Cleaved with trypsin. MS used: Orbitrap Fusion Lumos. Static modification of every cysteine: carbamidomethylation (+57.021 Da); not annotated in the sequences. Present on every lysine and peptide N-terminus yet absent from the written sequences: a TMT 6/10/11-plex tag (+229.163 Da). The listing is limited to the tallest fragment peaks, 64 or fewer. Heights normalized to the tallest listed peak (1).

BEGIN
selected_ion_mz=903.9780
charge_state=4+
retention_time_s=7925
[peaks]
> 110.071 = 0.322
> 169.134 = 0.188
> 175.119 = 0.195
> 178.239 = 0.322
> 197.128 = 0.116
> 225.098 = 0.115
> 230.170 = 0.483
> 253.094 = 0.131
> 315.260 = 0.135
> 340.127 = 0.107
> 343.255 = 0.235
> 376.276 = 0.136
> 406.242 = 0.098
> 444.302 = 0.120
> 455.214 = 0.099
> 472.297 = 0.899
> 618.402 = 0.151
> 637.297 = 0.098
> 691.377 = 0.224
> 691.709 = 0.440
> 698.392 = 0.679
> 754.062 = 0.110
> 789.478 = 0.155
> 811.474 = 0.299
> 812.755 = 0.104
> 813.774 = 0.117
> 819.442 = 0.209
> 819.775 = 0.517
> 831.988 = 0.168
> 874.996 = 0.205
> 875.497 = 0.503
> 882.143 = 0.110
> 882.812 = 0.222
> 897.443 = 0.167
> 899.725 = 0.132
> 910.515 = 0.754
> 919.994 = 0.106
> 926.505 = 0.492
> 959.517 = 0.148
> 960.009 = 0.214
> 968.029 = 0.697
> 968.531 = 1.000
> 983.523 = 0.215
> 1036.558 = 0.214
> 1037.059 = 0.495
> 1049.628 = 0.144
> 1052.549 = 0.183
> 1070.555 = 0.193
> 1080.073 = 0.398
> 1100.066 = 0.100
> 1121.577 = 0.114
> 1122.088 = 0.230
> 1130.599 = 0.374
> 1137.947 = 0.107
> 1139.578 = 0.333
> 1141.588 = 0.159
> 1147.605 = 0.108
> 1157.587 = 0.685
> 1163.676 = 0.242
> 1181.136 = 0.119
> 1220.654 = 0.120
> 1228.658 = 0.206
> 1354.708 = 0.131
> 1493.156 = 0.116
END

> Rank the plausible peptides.
IEPELDGSSPVTSHDASTNGLINFIKQER
Confidence: 99%

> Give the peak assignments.
110.071 = immonium H; 169.134 = int PV-CO; 175.119 = y1; 197.128 = int PV; 225.098 = int SH; 230.170 = whole tag; 253.094 = int HD; 315.260 = a1; 340.127 = int SHD; 343.255 = b1; 444.302 = a2; 455.214 = int PELD; 472.297 = b2; 637.297 = int PVTSHD; 691.377 = y16^3+; 691.709 = y16^3+ iso1; 698.392 = b4; 754.062 = y18^3+; 789.478 = y4; 811.474 = b5; 819.442 = y20^3+; 819.775 = y20^3+ iso1; 874.996 = y13^2+; 897.443 = b15^2+; 899.725 = prec-NH3^4+; 910.515 = y14^2+; 926.505 = b6; 959.517 = y15-NH3^2+; 968.029 = y15^2+; 968.531 = y15^2+ iso1; 983.523 = b7; 1036.558 = y16^2+; 1037.059 = y16^2+ iso1; 1049.628 = y6; 1052.549 = b8-H2O; 1070.555 = b8; 1080.073 = y17^2+; 1122.088 = y18-NH3^2+; 1130.599 = y18^2+; 1139.578 = b9-H2O; 1157.587 = b9; 1163.676 = y7; 1228.658 = y20^2+